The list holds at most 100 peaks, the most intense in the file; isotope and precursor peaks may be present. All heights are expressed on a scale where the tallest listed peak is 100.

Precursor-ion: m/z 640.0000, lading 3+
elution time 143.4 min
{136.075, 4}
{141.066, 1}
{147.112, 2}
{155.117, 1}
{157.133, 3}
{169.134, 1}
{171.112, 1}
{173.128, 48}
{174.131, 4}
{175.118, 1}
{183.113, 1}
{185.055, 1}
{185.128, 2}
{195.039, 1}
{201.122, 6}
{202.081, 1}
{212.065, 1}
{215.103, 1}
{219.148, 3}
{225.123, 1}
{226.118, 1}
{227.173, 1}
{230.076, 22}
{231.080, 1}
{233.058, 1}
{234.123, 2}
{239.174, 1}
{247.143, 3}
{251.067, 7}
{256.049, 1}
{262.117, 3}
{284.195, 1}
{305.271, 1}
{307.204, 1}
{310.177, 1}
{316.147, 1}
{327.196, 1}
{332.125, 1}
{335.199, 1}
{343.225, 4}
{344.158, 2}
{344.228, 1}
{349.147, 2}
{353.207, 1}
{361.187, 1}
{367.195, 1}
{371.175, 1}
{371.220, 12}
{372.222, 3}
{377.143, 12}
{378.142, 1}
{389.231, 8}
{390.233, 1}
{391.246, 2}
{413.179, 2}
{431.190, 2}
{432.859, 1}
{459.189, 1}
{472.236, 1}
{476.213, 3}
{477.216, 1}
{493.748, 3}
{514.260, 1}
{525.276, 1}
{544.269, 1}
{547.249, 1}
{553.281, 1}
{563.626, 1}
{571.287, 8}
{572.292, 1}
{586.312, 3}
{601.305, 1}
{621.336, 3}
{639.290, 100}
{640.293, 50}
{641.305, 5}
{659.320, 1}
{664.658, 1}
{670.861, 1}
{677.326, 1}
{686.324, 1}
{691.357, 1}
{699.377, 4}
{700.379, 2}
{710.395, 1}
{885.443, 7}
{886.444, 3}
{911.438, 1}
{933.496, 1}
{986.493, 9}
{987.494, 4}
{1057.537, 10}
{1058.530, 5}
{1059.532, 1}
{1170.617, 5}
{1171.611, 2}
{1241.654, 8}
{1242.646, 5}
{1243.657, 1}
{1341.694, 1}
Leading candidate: TVDNFVALATGEKGFGYK at M+1
P(correct): 90%
Elemental formula: C88H133N21O27 | Intensity explained: 44% | Protein: Peptidyl-prolyl cis-trans isomerase B (PPIB, P23284) | Observed mass: 1916.978 Da (M+1 peak)
Fragment matches:
147.112 → y1
310.177 → y2
367.195 → y3
514.260 → y4
571.287 → y5
699.377 → y6
885.443 → y8
986.493 → y9
493.748 → y9²⁺
1057.537 → y10
1170.617 → y11
1241.654 → y12
621.336 → y12²⁺
670.861 → y13²⁺
201.122 → b2
316.147 → b3
183.113 → b2-H2O
173.128 → a2
157.133 → int(AL-CO)
171.112 → int(VA)
185.128 → int(AL)
202.081 → int(DN-CO)
215.103 → int(VD)
219.148 → int(FV-CO)
230.076 → int(DN)
234.123 → int(NF-CO)
247.143 → int(FV)
262.117 → int(NF)
284.195 → int(VAL)
361.187 → int(NFV)
377.143 → int(DNF)
476.213 → int(VDNF)
136.075 → immonium Y
174.131 → a2+i
231.080 → int(DN)+i
477.216 → int(VDNF)+i
572.292 → y5+i
700.379 → y6+i
886.444 → y8+i
987.494 → y9+i
1171.611 → y11+i

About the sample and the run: The biological source of the sample is Homo sapiens. Sample conditions: material: colon mucosa biopsy (sigmoid); clinical group: ulcerative colitis (non-inflamed tissue); method: nanoLC C18, Q Exactive Plus, positive DDA, label-free. enzyme=trypsin. Fragmentation mode: HCD.